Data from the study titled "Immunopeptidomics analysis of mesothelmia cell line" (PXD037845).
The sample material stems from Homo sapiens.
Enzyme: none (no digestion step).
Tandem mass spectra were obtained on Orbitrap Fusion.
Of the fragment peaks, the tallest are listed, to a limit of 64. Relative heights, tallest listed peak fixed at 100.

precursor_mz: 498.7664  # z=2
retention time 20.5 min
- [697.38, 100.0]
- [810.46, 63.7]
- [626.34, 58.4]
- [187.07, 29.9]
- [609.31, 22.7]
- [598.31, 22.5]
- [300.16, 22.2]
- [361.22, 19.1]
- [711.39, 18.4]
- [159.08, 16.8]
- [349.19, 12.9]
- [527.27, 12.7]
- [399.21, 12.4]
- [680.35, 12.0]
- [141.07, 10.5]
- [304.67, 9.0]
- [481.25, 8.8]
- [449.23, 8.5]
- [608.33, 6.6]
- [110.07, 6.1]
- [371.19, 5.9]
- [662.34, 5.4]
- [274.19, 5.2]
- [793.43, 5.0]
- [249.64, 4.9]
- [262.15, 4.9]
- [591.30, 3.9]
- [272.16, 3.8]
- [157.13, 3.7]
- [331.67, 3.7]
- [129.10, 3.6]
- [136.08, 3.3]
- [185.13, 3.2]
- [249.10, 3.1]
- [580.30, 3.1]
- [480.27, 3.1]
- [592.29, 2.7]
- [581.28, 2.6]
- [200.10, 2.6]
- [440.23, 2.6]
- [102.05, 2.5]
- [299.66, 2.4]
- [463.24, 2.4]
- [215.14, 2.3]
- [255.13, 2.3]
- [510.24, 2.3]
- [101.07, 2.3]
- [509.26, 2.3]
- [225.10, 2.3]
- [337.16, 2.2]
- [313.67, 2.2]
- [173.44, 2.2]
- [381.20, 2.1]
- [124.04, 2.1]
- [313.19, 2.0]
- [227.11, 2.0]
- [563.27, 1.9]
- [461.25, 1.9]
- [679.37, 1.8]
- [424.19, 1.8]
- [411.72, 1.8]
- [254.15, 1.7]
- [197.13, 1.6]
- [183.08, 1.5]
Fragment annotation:
ion	m/z
imm Q	101.07
imm E	102.05
imm H	110.07
int LA-CO	157.13
a2	159.08
int LA	185.13
b2	187.07
int AQ	200.10
int HS	225.10
y4++	249.64
a3	272.16
y2	274.19
b3	300.16
y5-H2O++	304.67
int LAQ	313.19
y5++	313.67
int AQH	337.16
y6++	349.19
y3	361.22
b4	371.19
int HSR	381.20
int AQHS	424.19
b8++	440.23
y8-H2O++	461.25
y4-H2O	480.27
y4-NH3	481.25
int QHSR	509.26
y5-H2O	608.33
y5-NH3	609.31
y5	626.34
y6-H2O	679.37
y6-NH3	680.35
y6	697.38
y7-NH3	793.43
y7	810.46
Possible identities:
#1 GELAQHSRV | 99%
Elemental formula: C41H69N15O14
Calculated monoisotopic mass: 995.5148 Da
Mass error: +3.4 ppm
Matched intensity: 75%
Backbone bonds with an ion: 7 of 8
Protein's organism: Homo sapiens
Observed mass: 995.518 Da
Residues whose order the peaks leave open: G1-E2